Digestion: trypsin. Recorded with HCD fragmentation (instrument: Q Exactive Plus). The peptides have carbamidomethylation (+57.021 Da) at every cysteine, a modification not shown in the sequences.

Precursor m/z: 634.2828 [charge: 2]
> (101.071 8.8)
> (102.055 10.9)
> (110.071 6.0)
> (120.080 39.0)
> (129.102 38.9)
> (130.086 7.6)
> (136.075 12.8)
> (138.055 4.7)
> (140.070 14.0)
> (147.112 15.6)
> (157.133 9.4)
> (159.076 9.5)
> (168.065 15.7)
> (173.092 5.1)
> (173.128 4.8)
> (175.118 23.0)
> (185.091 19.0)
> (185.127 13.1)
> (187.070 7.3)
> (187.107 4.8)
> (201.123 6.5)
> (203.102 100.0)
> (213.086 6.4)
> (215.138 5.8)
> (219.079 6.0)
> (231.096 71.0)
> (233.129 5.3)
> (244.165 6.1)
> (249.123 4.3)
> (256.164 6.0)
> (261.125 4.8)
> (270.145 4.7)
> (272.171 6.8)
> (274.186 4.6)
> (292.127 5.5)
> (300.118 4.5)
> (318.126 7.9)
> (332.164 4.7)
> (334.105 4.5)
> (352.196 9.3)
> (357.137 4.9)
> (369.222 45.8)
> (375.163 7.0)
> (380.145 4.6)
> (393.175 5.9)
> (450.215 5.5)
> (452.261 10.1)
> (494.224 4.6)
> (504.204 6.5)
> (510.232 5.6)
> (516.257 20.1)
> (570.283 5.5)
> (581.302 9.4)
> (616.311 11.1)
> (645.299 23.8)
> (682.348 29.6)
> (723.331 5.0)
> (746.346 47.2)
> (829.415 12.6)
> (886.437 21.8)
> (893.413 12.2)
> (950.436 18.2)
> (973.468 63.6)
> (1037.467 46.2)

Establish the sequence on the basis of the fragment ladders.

Precursor m/z 634.2828 at 2+ works out to 1266.551 Da neutral mass.

Series: y; read from: C-terminus; start: water plus a proton (19.018):
y1 175.118: +156.100 = R
y2 272.171: +97.053 = P
y3 369.222: +97.051 = P
y4 516.257: +147.035 = M(+15.99)
y5 645.299: +129.042 = maybe E
y6 746.346: +101.047 = T
y7 893.413: +147.067 = F
y8 950.436: +57.023 = G
y9 1037.467: +87.031 = S
Mass difference, last y ion to MH+: 230.09 = a gap (could be E + T, or M + V, in either order)

Here is the b series, read from the N-terminus and starting from a proton (1.007):
b2 231.096: +230.089 = a gap (could be E + T, in either order)
b3 318.126: +87.030 = S

The steps fix <230.089>SGFT<129.042>M(+15.99)PPR, where a mass stands for residues that they leave open.

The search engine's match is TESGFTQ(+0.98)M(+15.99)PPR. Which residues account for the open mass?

TE weighs 230.090, for the gap of 230.089.
Q(+0.98) weighs 129.043, for the gap of 129.042.
Peptide mass: 1266.555 Da (calculated).

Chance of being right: 99%
Matched peaks: immonium E 102.055, immonium F 120.080, y1 175.118, a2 203.102, b2-18 213.086, b2 231.096, int(FT) 249.123, y2 272.171, int(SGF) 292.127, b3-18 300.118, b3 318.126, y3-17 352.196, b4-18 357.137, y3 369.222, int(SGFT) 393.175, y4-64 452.261, b5-18 504.204, y9-18^2+ 510.232, y4 516.257, y5-64 581.302, y5 645.299, y6-64 682.348, y6 746.346, y7-64 829.415, y8-64 886.437, y7 893.413, y8 950.436, y9-64 973.468, y9 1037.467